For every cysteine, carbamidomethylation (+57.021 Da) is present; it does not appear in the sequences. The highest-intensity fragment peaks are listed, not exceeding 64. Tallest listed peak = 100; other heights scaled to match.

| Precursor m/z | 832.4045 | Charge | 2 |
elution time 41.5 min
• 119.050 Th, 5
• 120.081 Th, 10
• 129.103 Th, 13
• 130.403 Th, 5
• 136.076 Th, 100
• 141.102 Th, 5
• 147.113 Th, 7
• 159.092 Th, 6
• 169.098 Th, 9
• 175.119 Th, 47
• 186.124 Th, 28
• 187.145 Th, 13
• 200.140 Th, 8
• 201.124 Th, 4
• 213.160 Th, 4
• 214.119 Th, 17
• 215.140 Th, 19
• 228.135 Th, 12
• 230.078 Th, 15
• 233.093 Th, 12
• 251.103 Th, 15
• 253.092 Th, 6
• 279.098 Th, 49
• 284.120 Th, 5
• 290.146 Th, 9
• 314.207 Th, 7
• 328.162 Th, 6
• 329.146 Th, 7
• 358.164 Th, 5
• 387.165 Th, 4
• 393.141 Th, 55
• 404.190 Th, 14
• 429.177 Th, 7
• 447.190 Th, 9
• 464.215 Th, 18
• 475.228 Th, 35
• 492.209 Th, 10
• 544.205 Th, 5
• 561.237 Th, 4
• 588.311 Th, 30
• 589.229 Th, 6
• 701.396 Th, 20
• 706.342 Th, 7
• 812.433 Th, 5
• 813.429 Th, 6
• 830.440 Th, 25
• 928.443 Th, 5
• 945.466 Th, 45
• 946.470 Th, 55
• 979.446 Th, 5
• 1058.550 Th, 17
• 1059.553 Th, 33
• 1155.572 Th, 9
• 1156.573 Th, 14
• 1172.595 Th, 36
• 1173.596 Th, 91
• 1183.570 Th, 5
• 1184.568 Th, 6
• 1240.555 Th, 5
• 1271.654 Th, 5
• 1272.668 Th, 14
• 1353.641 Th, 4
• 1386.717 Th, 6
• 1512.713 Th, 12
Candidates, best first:
1. YDNVNLDEILANDR [80%]
2. YDNVNLDEIIANDR [20%]
Ion assignments (top candidate): 175.119 [y1], 290.146 [y2], 404.190 [y3], 475.228 [y4], 588.311 [y5], 701.396 [y6], 830.440 [y7], 945.466 [y8], 1058.550 [y9], 1172.595 [y10], 1271.654 [y11], 279.098 [b2], 393.141 [b3], 492.209 [b4], 387.165 [y3-NH3], 812.433 [y7-H2O], 928.443 [y8-NH3], 1155.572 [y10-NH3], 589.229 [b5-NH3], 251.103 [a2], 464.215 [a4], 186.124 [int(NV-CO)], 200.140 [int(NL-CO)], 214.119 [int(NV)], 228.135 [int(NL)], 230.078 [int(DN)], 328.162 [int(NVN)], 329.146 [int(DNV)], 358.164 [int(LDE)], 136.076 [Imm-Y]

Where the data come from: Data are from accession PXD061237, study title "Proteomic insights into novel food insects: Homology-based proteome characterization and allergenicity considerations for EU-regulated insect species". Recorded for this sample: material: dried whole insect powder. The sample was digested using trypsin. The spectra were recorded on Q Exactive HF.